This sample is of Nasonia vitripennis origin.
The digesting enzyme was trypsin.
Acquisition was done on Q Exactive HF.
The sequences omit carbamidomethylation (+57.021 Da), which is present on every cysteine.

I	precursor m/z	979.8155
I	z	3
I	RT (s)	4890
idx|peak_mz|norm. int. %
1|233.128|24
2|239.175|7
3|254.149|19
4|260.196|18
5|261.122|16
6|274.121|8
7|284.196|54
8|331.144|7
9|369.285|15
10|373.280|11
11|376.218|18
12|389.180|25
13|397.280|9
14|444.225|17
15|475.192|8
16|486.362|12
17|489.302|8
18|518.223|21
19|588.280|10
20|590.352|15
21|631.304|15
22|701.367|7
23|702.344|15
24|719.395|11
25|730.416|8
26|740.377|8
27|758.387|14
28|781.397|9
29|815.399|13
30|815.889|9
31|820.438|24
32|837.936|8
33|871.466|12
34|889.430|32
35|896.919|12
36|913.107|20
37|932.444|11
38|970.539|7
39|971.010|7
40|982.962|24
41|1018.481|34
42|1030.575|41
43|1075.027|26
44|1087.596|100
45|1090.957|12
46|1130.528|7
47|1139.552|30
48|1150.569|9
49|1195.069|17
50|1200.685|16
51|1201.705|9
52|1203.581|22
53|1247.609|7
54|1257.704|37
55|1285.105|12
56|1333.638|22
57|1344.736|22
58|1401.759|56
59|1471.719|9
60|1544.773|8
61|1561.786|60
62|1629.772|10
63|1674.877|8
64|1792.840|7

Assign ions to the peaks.
254.149 b3-H2O; 260.196 y2; 373.280 y3; 389.180 PYQ internal; 486.362 y4; 518.223 PYQE internal; 631.304 PYQEL internal; 702.344 PYQELA internal; 815.399 y14^2; 889.430 y23^3; 896.919 y15^2; 913.107 y24^3; 932.444 y16^2; 982.962 y17^2; 1018.481 y18^2; 1075.027 y19^2; 1087.596 y9; 1130.528 y20-H2O^2; 1139.552 y20^2; 1195.069 y21-NH3^2; 1203.581 y21^2; 1247.609 y10; 1285.105 y22^2; 1333.638 y23^2; 1471.719 y12; 1629.772 y14; 1792.840 y15

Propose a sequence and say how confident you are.
LSAPYQELATAYGTHSCEEVEDIILK
Posterior probability: 99%
Probable co-eluting peptide: IGIICGSGLGPITETLTQK/2 at m/z 979.54, with 284.196 b3; 376.218 y3; 397.280 b4; 489.302 y4; 590.352 y5; 701.367 b7; 719.395 y6; 758.387 b8; 820.438 y7; 871.466 b9; 1030.575 y9; 1200.685 y11; 1257.704 y12; 1344.736 y13; 1401.759 y14; 1561.786 y15; 1674.877 y16